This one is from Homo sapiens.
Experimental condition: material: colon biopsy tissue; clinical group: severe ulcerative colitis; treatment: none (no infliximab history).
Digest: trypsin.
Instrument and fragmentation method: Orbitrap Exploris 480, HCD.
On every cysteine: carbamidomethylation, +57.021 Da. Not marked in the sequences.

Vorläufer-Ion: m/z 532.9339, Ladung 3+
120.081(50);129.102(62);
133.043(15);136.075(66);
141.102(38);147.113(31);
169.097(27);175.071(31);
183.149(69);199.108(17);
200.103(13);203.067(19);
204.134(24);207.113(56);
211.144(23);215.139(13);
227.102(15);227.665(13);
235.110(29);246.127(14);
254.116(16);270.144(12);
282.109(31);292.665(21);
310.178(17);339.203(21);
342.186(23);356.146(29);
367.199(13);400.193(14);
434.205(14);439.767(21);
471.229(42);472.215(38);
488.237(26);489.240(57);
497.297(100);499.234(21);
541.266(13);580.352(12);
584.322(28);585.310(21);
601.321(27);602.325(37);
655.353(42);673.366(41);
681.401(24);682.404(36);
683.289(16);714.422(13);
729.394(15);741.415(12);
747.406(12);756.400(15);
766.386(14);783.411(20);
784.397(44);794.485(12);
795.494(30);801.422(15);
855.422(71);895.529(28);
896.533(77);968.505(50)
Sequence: no peptide assigned
Precursor neutral mass: 1595.780 Da